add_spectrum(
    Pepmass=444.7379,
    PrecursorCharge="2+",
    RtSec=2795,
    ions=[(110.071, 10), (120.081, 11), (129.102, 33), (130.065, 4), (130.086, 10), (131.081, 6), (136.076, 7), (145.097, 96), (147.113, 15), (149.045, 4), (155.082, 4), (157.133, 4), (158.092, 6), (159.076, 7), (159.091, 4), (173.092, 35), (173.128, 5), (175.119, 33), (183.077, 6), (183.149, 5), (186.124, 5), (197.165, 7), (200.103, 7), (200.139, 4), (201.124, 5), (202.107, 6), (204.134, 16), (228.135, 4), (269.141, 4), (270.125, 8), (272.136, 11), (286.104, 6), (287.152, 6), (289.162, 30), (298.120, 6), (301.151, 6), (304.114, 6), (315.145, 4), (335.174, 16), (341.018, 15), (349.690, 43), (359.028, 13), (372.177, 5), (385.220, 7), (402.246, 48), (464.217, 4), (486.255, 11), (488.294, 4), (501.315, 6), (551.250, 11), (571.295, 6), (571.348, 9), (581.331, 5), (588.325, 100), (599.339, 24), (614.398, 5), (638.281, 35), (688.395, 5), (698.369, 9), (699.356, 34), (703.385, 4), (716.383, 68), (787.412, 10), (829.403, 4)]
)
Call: TAQWLNR
Assignment confidence: almost certain, 99%
Also possible: nothing close
Mods: none
Elemental formula: C39H61N13O11
Intensity explained: 54%
Bonds covered: 5 of 6
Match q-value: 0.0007
Neutral mass: 887.461 Da
Order not shown by the fragments: T1-A2
Fragment annotation: 175.12 is y1 | 289.16 is y2 | 402.25 is y3 | 588.33 is y4 | 716.38 is y5 | 173.09 is b2 | 301.15 is b3 | 158.09 is y1-NH3 | 272.14 is y2-NH3 | 385.22 is y3-NH3 | 571.30 is y4-NH3 | 699.36 is y5-NH3 | 155.08 is b2-H2O | 145.10 is a2 | 200.10 is int. AQ | 200.14 is int. LN-CO | 228.14 is int. LN | 287.15 is int. QW-CO | 315.15 is int. QW | 159.09 is immonium W

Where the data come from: Digest: trypsin. Spectra from Orbitrap Exploris 480, fragmentation method HCD.